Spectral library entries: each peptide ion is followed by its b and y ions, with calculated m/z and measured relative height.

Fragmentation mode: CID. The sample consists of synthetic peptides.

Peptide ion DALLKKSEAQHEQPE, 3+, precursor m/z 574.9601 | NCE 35
788.410 [1] (b14^2+);
768.904 [2] (y13^2+);
739.884 [100] (b13^2+);
712.362 [3] (y12^2+);
675.854 [6] (b12^2+);
655.820 [2] (y11^2+);
611.333 [4] (b11^2+);
542.803 [3] (b10^2+);
541.334 [1] (b5);
502.214 [1] (y4);
300.155 [2] (b3);
245.113 [15] (y2)

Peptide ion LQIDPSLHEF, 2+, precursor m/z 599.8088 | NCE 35
1033.531 [4] (b9);
957.468 [100] (y8);
904.489 [6] (b8);
844.384 [43] (y7);
767.430 [7] (b7);
729.357 [54] (y6);
632.304 [3] (y5);
567.314 [7] (b5);
545.272 [5] (y4);
543.267 [13] (y9^2+);
517.269 [36] (b9^2+);
479.237 [3] (y8^2+);
470.261 [21] (b4);
452.748 [4] (b8^2+);
432.188 [7] (y3);
365.182 [2] (y6^2+);
355.234 [11] (b3);
295.129 [1] (y2);
242.150 [45] (b2)

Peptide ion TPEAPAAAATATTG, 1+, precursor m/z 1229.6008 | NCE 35
1154.569 [49] (b13);
1128.553 [4] (y13);
1053.521 [46] (b12);
1031.500 [3] (y12);
952.473 [100] (b11);
902.458 [24] (y11);
881.436 [36] (b10);
831.421 [53] (y10);
780.389 [38] (b9);
734.368 [2] (y9);
709.352 [27] (b8);
663.331 [3] (y8);
638.314 [12] (b7);
592.294 [3] (y7);
567.277 [7] (b6);
521.257 [2] (y6);
399.187 [1] (b4)